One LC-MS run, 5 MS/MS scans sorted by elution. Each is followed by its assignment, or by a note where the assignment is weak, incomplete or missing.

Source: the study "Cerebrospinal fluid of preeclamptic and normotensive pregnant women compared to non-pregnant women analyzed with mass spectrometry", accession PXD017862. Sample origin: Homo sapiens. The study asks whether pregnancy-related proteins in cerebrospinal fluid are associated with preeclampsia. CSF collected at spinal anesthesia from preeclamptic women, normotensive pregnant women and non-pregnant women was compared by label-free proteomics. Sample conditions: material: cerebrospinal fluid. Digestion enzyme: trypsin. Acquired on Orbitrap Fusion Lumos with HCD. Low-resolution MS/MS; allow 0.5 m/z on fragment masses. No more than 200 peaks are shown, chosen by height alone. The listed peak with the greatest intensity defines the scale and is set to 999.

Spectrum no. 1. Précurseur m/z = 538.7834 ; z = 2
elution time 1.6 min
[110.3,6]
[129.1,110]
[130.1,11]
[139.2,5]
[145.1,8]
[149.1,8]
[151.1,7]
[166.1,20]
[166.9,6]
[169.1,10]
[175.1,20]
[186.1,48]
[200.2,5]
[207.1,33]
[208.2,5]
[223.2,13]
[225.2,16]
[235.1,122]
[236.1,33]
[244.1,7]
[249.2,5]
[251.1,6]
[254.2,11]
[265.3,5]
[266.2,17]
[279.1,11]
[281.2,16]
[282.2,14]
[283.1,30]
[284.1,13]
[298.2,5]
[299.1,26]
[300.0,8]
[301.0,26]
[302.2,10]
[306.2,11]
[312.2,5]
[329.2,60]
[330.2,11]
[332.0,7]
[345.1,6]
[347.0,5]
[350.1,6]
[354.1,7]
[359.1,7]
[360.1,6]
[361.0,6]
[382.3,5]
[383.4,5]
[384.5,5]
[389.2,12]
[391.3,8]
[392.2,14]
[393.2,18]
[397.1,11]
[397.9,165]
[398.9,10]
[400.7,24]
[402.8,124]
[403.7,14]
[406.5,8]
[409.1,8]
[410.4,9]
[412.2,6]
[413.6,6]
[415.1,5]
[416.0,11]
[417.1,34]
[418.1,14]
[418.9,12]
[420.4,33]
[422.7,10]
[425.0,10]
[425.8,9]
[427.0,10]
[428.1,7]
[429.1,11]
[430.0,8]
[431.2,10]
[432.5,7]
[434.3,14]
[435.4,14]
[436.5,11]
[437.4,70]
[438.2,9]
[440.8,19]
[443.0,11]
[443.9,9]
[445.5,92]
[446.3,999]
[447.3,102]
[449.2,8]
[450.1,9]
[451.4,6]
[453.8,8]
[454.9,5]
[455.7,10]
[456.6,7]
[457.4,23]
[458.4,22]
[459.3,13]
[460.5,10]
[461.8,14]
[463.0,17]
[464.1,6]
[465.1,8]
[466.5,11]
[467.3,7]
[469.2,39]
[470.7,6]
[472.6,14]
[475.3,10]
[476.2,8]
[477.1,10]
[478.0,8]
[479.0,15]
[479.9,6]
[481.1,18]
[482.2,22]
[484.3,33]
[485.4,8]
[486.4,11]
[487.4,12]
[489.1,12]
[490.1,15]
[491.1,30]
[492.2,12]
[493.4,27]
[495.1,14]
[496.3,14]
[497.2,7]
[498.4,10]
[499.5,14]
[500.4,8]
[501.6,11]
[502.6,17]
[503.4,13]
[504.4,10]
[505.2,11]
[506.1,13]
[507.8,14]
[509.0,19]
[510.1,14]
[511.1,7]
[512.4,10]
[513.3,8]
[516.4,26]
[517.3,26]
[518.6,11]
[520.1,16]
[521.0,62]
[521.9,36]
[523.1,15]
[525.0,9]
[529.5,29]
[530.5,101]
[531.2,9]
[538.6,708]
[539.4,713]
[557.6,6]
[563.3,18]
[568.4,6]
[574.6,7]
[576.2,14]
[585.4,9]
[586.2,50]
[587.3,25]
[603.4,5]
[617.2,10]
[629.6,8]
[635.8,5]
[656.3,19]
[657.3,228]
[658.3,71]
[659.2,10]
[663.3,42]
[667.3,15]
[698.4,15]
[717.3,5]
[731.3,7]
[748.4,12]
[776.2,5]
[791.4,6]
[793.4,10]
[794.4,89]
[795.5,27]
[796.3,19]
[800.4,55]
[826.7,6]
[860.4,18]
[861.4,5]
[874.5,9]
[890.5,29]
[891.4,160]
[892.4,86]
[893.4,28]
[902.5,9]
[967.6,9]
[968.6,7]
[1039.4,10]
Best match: GKPHAQQ(+0.98)PGR (low); alternatively GKPHAQ(+0.98)QPGR (low)
From protein: Metabotropic glycine receptor (GPR158, Q5T848)
Ion assignments (best match): 186.1: b2; 283.1: b3; 329.2: y3; 397.9: y7^2+; 420.4: b4; 446.3: y8^2+; 491.1: b5; 492.2: b5 M+1; 586.2: y5; 587.3: y5 M+1; 657.3: y6; 658.3: y6 M+1; 794.4: y7; 795.5: y7 M+1; 891.4: y8; 892.4: y8 M+1

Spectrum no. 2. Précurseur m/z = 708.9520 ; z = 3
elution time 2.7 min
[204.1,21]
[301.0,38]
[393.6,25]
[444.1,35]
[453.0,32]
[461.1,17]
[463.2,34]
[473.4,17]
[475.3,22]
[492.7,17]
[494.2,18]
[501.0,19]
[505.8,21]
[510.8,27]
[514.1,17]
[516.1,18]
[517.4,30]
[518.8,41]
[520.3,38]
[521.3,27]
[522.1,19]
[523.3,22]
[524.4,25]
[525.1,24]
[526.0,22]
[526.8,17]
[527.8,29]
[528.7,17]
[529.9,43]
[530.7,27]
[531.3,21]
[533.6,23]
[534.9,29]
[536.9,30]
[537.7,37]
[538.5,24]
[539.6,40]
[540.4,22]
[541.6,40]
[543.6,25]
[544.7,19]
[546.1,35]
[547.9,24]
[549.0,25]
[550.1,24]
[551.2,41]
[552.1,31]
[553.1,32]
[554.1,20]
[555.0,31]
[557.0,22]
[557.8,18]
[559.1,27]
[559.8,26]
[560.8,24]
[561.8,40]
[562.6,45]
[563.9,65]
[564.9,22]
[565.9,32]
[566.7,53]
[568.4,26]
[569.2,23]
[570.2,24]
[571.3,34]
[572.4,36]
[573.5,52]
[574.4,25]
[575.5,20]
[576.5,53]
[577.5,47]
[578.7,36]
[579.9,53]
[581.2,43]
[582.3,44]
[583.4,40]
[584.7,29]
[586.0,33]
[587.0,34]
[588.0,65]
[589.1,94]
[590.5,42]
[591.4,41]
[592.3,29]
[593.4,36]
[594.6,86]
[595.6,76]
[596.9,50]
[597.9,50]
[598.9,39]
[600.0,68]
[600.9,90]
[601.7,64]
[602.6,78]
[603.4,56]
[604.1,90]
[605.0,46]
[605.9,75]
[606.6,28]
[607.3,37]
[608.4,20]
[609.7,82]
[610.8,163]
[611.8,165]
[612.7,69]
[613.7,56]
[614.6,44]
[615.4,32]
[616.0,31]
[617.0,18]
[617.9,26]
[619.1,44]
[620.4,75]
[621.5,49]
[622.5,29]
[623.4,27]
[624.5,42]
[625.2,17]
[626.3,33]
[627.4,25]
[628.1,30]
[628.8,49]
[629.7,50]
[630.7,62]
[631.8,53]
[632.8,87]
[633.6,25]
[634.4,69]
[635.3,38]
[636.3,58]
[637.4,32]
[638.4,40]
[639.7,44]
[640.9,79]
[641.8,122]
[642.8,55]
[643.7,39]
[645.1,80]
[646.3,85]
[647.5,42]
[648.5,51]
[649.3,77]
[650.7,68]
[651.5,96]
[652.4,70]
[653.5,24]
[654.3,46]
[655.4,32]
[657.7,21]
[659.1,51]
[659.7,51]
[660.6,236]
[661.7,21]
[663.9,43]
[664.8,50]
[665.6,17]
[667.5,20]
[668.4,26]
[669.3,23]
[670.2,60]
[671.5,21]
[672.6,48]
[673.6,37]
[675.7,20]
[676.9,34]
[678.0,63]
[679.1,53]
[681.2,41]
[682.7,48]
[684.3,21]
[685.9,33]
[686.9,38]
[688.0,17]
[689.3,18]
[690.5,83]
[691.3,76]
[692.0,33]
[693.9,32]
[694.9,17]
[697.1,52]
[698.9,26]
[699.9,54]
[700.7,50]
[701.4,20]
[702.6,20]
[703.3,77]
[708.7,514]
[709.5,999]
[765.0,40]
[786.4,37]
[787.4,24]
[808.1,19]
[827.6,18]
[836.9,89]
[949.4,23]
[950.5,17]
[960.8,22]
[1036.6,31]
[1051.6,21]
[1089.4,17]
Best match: GEQ(+0.98)HGSSSGSSSSYGQ(+0.98)HGSGSR (high); alternatively GEQHGSSSGSSSSYGQ(+0.98)HGSGSR via the M+1 peak (very low)
Modified residues: deamidation on Q3 and deamidation on Q16
Calculated monoisotopic mass: 2123.8376 Da
Error: -1.6 ppm
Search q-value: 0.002
From protein: Hornerin (HRNR, Q86YZ3)
Ion assignments (best match): 463.2: y5; 492.7: b11-H2O^2+; 589.1: b13^2+; 604.1: y19^3+; 605.9: y12^2+; 649.3: y13^2+; 678.0: y14^2+; 684.3: b7; 698.9: b15^2+; 703.3: precursor-H2O^3+; 765.0: y16^2+; 786.4: y8; 787.4: y8 M+1; 836.9: y18^2+; 949.4: y9; 950.5: y9 M+1; 1089.4: b12

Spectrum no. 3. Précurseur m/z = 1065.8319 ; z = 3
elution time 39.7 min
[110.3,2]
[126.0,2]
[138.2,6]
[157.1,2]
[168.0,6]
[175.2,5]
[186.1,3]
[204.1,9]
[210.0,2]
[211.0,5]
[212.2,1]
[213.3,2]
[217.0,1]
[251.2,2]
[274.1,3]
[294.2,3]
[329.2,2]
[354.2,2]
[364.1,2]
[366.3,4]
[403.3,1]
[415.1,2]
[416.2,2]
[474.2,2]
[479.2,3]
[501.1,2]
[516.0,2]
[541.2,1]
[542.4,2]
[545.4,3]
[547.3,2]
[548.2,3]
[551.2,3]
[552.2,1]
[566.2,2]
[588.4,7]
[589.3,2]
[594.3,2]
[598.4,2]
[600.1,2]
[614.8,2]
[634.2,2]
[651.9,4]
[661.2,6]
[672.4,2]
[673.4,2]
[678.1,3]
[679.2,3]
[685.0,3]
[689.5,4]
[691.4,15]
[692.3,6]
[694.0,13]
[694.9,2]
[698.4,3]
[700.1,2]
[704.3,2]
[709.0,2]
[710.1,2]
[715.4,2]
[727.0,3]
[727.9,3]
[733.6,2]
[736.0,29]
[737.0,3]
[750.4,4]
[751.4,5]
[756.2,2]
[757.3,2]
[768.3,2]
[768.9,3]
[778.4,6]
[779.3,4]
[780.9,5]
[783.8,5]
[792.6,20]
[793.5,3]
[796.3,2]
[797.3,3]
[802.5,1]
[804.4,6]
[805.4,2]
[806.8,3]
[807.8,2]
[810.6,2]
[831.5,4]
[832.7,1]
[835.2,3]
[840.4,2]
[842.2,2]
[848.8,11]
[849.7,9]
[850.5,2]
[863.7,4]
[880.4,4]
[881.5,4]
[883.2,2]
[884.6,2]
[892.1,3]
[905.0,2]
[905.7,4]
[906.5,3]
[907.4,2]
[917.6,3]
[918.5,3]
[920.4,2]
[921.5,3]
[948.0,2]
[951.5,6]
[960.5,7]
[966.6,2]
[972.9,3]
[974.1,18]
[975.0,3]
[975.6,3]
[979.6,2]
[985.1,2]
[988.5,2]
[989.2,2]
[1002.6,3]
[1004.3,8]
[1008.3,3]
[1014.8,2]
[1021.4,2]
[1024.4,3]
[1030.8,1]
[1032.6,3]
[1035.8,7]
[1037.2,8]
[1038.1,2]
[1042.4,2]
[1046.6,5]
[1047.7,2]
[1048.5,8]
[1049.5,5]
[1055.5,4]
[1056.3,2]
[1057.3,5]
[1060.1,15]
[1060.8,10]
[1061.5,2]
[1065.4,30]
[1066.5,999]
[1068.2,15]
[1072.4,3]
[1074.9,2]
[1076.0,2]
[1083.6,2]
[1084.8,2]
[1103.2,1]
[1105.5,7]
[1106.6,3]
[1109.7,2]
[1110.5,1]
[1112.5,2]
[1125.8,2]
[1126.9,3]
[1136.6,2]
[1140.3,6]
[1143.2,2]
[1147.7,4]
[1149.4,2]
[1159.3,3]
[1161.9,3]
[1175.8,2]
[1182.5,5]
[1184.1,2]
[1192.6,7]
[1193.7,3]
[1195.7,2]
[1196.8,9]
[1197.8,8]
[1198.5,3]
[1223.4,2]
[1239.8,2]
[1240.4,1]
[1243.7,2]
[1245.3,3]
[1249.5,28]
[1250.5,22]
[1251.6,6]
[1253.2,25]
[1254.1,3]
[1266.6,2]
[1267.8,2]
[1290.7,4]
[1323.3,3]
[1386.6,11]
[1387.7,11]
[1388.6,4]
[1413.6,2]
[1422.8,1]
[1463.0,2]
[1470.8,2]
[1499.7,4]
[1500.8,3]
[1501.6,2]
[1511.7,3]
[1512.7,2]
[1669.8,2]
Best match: RHQEAQ(+0.98)EAC(+57.02)SSQGLILHGSGMLLPC(+57.02)GSDR (moderate); alternatively RHQ(+0.98)EAQEAC(+57.02)SSQGLILHGSGMLLPC(+57.02)GSDR (very low)
From protein: Amyloid beta precursor like protein 1 (APLP1, P51693)
Ion assignments (best match): 157.1: y1-H2O; 175.2: y1; 294.2: b2; 416.2: y4-H2O; 551.2: b4; 691.4: y6; 692.3: y6 M+1; 694.0: y13^2+; 736.0: b13^2+; 750.4: y14^2+; 751.4: b6; 792.6: b14^2+; 804.4: y7; 805.4: y7 M+1; 806.8: y15^2+; 848.8: b15^2+; 863.7: y16^2+; 880.4: b7; 892.1: y17^2+; 905.7: b16^2+; 951.5: b8; 974.1: b17^2+; 1002.6: b18^2+; 1048.5: y9; 1049.5: y9 M+1; 1060.1: precursor-H2O^3+; 1105.5: y10; 1106.6: y10 M+1; 1140.3: b21^2+; 1192.6: y11; 1193.7: y11 M+1; 1196.8: b22^2+; 1249.5: y12; 1250.5: y12 M+1; 1253.2: b23^2+; 1323.3: y25^2+; 1386.6: y13; 1387.7: y26^2+; 1413.6: b12; 1470.8: b13; 1499.7: y14; 1500.8: y14 M+1

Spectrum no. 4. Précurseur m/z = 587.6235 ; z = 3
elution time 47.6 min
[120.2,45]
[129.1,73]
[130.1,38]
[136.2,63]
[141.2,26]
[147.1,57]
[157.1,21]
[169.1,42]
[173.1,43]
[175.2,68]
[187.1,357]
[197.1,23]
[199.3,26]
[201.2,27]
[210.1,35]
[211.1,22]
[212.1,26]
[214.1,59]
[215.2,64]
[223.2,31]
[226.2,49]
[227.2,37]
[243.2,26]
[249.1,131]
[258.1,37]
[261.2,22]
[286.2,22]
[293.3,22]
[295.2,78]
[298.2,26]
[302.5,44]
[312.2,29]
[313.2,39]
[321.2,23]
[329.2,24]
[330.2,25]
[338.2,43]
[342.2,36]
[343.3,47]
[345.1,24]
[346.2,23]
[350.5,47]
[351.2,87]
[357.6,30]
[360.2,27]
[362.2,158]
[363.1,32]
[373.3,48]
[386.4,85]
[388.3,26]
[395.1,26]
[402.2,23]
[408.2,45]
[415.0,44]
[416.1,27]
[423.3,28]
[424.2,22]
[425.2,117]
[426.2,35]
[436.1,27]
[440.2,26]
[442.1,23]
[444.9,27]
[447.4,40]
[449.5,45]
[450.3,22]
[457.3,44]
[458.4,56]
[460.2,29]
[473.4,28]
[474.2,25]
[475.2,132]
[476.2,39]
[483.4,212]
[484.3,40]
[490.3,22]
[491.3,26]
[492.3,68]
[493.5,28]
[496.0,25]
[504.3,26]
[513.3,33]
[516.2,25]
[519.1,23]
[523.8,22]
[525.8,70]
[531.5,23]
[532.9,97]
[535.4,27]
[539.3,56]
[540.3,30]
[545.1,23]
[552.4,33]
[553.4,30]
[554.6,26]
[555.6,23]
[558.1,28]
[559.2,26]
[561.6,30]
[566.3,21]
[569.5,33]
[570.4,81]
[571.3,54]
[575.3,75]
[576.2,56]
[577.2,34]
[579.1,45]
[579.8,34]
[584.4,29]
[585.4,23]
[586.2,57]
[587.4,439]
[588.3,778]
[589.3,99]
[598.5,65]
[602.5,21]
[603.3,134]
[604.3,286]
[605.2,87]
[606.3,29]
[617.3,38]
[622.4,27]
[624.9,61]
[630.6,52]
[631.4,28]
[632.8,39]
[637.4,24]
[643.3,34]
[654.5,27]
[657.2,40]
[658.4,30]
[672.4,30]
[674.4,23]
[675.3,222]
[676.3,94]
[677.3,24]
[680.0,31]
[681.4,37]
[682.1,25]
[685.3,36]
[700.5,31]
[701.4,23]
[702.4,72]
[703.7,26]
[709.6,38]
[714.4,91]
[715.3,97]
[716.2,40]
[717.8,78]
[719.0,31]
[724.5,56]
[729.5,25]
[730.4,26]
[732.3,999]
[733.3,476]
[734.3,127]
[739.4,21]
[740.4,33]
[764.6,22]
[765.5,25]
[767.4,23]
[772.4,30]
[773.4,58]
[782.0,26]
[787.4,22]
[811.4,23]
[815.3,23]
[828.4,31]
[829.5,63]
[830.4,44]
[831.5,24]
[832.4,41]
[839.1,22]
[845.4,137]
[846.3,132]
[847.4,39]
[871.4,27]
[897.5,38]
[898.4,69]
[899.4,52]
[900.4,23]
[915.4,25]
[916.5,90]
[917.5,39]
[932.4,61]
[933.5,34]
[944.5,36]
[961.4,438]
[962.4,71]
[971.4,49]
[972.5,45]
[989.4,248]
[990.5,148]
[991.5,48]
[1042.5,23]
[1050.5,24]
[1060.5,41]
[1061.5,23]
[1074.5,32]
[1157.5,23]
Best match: TM(+15.99)LLQ(+0.98)PAGSLGSYSYR (high)
Modified residues: oxidation on M2 and deamidation on Q5
Calculated monoisotopic mass: 1759.8451 Da
Error: +2.0 ppm
From protein: Prostaglandin-H2 D-isomerase (PTGDS, P41222)
Ion assignments: 249.1: b2; 351.2: b6^2+; 362.2: b3; 363.1: b3 M+1; 425.2: y3; 426.2: y3 M+1; 475.2: b4; 476.2: b4 M+1; 570.4: y11-H2O^2+ or y4-H2O; 604.3: b5; 605.2: b5 M+1; 675.3: y5; 676.3: y5 M+1; 714.4: y6-H2O; 715.3: y6-NH3; 716.2: y6-NH3 M+1; 732.3: y6; 733.3: y6 M+1; 772.4: b7; 829.5: b8; 845.4: y7; 916.5: b9; 917.5: b9 M+1; 932.4: y8; 933.5: y8 M+1; 989.4: y9; 990.5: y9 M+1; 1060.5: y10; 1061.5: y10 M+1

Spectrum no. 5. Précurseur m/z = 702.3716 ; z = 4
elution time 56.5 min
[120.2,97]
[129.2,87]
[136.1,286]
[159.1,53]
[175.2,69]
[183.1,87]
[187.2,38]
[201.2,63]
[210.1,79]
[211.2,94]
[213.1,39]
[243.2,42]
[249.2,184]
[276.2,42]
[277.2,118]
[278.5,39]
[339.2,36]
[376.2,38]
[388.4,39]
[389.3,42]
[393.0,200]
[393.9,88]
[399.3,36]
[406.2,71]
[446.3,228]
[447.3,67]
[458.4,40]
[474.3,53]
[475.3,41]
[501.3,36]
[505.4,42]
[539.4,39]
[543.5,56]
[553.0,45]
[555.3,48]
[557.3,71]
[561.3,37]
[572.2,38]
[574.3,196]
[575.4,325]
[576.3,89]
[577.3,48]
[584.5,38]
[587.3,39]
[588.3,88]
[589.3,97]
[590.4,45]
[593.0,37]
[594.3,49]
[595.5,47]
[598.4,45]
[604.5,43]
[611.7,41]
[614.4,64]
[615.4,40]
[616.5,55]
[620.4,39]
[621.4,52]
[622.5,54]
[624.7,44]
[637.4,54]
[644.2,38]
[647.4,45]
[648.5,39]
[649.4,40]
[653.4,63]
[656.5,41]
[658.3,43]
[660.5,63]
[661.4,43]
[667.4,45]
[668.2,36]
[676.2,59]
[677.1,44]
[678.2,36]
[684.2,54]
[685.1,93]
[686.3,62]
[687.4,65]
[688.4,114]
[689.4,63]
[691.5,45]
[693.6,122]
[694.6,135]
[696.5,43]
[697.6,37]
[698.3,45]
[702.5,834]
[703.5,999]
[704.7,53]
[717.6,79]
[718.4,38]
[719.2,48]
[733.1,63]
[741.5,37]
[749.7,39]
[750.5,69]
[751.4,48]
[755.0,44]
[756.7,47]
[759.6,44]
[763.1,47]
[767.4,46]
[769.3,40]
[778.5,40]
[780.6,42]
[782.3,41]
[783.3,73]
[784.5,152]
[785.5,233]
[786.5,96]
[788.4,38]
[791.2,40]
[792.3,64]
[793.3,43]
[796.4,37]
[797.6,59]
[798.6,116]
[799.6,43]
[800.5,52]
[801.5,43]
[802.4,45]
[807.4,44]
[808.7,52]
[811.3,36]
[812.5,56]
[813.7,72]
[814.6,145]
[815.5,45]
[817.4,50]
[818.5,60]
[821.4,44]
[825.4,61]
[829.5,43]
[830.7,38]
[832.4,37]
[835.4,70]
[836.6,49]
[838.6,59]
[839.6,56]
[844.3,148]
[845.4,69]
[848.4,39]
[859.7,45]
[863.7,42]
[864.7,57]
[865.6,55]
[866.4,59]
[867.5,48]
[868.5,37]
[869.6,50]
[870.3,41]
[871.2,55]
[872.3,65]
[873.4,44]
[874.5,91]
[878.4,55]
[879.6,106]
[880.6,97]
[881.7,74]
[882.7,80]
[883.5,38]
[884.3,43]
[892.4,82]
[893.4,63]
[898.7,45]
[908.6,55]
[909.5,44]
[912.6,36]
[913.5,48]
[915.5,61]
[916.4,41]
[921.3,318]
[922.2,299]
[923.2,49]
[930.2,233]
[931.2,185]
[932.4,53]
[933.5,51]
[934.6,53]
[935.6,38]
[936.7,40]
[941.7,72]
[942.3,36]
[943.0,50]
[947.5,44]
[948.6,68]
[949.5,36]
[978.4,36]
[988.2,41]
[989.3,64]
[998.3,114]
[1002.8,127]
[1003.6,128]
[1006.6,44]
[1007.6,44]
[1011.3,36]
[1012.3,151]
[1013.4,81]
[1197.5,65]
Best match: YLEVQYKPQ(+0.98)VHIQMTYPLQGLTR (very low); alternatively YLEVQ(+0.98)YKPQVHIQMTYPLQGLTR (very low); alternatively YLEVQYKPQVHIQ(+0.98)MTYPLQGLTR (very low); alternatively YLEVQYKPQVHIQMTYPLQ(+0.98)GLTR (very low)
From protein: Cell adhesion molecule 1 (CADM1, Q9BY67)
Ion assignments (best match): 136.1: Imm-Y; 175.2: y1; 249.2: a2; 276.2: y2; 277.2: b2; 389.3: y3; 393.0: y7^2+; 406.2: b3; 446.3: y4; 447.3: y4 M+1; 505.4: b4; 574.3: y5; 687.4: y6; 693.6: b11^2+; 750.5: b12^2+; 784.5: y7; 796.4: b6; 814.6: b13^2+; 844.3: y21^3+; 947.5: y8; 1012.3: b16^2+